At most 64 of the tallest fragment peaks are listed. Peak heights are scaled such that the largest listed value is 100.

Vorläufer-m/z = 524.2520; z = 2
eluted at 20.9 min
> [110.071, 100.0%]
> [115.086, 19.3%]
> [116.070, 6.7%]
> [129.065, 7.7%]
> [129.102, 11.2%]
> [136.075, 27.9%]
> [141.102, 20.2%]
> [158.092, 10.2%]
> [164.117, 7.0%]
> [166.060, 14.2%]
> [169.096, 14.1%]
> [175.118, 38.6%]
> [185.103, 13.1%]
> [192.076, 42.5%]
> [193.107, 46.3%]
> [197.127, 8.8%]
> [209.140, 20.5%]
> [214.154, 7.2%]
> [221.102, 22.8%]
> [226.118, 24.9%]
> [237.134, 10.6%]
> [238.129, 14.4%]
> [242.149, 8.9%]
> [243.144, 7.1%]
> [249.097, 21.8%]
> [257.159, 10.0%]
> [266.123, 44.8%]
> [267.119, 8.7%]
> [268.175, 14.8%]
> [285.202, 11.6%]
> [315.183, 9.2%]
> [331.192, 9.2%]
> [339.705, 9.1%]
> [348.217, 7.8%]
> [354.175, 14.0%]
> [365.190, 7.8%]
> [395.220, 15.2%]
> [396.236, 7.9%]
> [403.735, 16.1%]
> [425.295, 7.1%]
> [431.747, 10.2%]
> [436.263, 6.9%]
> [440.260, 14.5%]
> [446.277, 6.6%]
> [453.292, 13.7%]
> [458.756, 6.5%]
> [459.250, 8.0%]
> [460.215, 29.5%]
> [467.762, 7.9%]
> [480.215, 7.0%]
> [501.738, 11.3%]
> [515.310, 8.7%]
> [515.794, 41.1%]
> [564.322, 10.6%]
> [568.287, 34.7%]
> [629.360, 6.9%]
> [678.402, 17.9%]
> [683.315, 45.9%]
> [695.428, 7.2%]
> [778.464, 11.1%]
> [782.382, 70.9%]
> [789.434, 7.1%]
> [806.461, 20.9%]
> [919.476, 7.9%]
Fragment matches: imm H = 110.07; y_6 = 782.38; y_5 = 683.32; b_2 = 266.12; y_1 = 175.12; y_4 = 568.29; imm Y = 136.08; a_2 = 238.13; y_1-NH3 = 158.09; y_2-NH3 = 257.16; b_3 = 365.19; b_1 = 129.07; b_4 = 480.22
Putative peptide: [Carbamidomethyl]-AHVDMYVR (0.75) / AH[Carbamidomethyl]VDMYVR (0.15)
Positional isomers that this scan does not fully resolve.
Measured neutral mass: 1046.489 Da

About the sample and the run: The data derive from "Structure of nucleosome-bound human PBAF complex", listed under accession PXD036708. Sample species: Homo sapiens. Cleaved with trypsin. Measured on Q Exactive (HCD).